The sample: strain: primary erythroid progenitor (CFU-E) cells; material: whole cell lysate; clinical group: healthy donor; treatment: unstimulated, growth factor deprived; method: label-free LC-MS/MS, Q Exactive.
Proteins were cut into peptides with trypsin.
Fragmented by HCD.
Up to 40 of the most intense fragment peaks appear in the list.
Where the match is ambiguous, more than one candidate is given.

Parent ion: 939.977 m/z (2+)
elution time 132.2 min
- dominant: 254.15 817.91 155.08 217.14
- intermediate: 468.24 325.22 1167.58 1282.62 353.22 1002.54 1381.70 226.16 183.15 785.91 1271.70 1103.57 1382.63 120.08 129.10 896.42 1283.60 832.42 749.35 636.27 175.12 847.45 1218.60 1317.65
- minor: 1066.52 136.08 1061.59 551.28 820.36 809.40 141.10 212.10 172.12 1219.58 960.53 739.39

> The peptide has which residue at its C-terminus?
R (arginine).

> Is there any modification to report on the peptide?
Yes, the peptide bears oxidation on M14.

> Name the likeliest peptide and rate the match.
MIPGVVDTGLFINM[Oxidation]AER
Match probability: 99%

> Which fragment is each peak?
imm(F) 120.08, y1 175.12, a2 217.14, internal PGV 254.15, internal PGVV 353.22, internal PGVVD 468.24, y5 636.27, y6 749.35, y15-CH4SO 2+ 785.91, y15-NH3 2+ 809.40, y15 2+ 817.91, y7 896.42, y9-CH4SO 1002.54, y9 1066.52, y10 1167.58, y11-CH4SO 1218.60, y11 1282.62, y12 1381.70